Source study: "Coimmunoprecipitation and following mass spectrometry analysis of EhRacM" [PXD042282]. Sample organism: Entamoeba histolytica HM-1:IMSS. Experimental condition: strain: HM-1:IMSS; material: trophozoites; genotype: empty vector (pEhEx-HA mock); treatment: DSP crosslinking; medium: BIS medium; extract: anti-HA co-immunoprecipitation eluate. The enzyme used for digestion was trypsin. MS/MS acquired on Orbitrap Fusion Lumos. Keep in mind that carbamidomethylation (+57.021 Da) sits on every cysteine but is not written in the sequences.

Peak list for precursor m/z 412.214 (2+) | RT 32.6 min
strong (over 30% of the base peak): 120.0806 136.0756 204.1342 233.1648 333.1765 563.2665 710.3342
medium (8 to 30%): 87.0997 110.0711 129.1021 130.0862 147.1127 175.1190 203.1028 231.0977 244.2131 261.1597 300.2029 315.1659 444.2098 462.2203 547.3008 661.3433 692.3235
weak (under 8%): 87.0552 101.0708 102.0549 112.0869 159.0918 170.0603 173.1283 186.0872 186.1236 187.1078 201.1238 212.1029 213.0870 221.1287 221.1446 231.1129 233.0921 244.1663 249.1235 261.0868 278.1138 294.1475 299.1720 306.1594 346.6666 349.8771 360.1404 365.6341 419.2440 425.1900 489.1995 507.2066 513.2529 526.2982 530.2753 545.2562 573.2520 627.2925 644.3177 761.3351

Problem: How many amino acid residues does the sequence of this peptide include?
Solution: It contains 7 residues.

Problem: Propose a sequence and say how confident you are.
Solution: LFTEEGK
Match probability: 99%
Next best: none

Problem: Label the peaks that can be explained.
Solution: E immonium = 102.0549, F immonium = 120.0806, y1-18 = 129.1021, y1-17 = 130.0862, y1 = 147.1127, y2-18 = 186.1236, y2-17 = 187.1078, int(TE-28) = 203.1028, y2 = 204.1342, int(TE-18) = 213.0870, int(FT-28) = 221.1287, int(TE) = 231.0977, int(FT-18) = 231.1129, a2 = 233.1648, int(FT) = 249.1235, b2 = 261.1597, y3-18 = 315.1659, y3 = 333.1765, y6-18^2 = 346.6666, int(TEE) = 360.1404, y4-18 = 444.2098, y4 = 462.2203, int(FTEE) = 507.2066, y5-18 = 545.2562, y5 = 563.2665, y6-18 = 692.3235, y6 = 710.3342

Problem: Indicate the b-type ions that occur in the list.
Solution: b2.

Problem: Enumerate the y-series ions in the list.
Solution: y1, y2, y3, y4, y5 and y6.

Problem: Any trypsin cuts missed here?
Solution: Missed cleavages: none.